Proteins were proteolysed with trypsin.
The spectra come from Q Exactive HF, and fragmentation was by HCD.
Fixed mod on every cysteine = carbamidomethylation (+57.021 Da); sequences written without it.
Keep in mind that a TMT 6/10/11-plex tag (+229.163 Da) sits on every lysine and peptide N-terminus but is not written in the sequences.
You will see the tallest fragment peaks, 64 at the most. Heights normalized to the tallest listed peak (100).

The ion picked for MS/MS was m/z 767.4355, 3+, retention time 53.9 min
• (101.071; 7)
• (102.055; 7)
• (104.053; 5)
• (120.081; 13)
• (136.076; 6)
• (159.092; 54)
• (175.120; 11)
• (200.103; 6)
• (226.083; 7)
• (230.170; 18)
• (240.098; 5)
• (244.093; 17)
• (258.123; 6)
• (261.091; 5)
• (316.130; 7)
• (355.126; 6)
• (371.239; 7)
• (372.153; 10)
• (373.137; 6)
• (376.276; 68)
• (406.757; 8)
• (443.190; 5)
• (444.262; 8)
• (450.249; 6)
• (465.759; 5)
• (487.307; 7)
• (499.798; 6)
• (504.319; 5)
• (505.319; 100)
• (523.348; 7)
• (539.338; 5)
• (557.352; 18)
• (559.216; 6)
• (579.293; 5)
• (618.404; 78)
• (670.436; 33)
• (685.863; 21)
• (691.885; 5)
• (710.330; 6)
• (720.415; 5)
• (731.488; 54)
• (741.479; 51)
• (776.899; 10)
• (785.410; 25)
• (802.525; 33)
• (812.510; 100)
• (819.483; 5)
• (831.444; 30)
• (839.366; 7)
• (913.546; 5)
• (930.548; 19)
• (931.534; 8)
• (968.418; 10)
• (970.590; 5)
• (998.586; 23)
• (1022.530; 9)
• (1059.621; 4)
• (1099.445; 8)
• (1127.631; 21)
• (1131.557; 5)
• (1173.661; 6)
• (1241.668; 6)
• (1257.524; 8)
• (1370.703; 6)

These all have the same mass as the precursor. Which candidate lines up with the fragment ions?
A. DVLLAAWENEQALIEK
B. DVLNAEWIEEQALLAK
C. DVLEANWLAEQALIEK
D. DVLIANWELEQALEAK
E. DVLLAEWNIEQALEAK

Answer: A

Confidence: firm, 99%
Ion assignments: 101.07 -> imm Q | 102.06 -> imm E | 159.09 -> imm W | 200.10 -> internal QA | 226.08 -> internal EN-H2O | 230.17 -> intact tag | 244.09 -> internal EN | 258.12 -> internal AW | 316.13 -> internal WE | 355.13 -> internal ENE-H2O | 372.15 -> internal NEQ | 373.14 -> internal ENE | 376.28 -> y1 | 443.19 -> internal NEQA | 444.26 -> b2 | 487.31 -> y2-H2O | 505.32 -> y2 | 539.34 -> b3-H2O | 557.35 -> b3 | 559.22 -> internal WENE | 618.40 -> y3 | 670.44 -> b4 | 731.49 -> y4 | 741.48 -> b5 | 802.53 -> y5 | 812.51 -> b6 | 913.55 -> y6-NH3 | 970.59 -> a7 | 998.59 -> b7 | 1059.62 -> y7 | 1127.63 -> b8 | 1173.66 -> y8 | 1241.67 -> b9 | 1370.70 -> b10
Another precursor seems to contribute: TLNASDVLSAMEEMEFQR, 3+, precursor 767.38. Ions: 175.12 -> y1 | 450.25 -> y3 | 579.29 -> y4 | 710.33 -> y5 | 831.44 -> b6 | 968.42 -> y7 | 1257.52 -> y10